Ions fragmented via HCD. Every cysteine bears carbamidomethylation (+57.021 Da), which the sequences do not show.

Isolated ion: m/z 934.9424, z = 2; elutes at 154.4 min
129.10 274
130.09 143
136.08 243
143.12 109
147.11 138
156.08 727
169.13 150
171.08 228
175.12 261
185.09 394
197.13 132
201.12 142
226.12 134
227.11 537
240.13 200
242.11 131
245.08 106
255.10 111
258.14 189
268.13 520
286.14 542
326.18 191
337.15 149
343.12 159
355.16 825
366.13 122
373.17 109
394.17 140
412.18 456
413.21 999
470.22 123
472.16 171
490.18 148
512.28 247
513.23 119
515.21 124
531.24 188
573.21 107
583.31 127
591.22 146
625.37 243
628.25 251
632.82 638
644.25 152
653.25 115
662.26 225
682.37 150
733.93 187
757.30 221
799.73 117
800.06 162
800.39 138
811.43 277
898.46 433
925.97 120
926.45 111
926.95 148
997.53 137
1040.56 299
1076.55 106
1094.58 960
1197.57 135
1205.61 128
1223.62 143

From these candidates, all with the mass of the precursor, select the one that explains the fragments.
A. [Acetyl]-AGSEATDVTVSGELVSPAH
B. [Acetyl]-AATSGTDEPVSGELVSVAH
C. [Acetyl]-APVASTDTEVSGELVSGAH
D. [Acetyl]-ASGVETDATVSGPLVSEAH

[Acetyl]-AATSGTDEPVSGELVSVAH (B). b and y ions that find a matching peak: 3 for A, 15 for B, 2 for C and 2 for D.

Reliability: very strong
What each peak is: 156.08 = y1, 169.13 = internal-PV-CO, 185.09 = b2, 197.13 = internal-PV, 227.11 = y2, 245.08 = internal-DE, 258.14 = a3, 268.13 = b3-H2O, 286.14 = b3, 326.18 = y3, 355.16 = b4-H2O, 373.17 = b4, 412.18 = b5-H2O, 413.21 = y4, 470.22 = internal-PVSGE, 512.28 = y5, 513.23 = b6-H2O, 531.24 = b6, 583.31 = internal-PVSGEL, 625.37 = y6, 628.25 = b7-H2O, 757.30 = b8-H2O, 811.43 = y8, 898.46 = y9, 997.53 = y10, 1076.55 = y11-H2O, 1094.58 = y11, 1205.61 = y12-H2O, 1223.62 = y12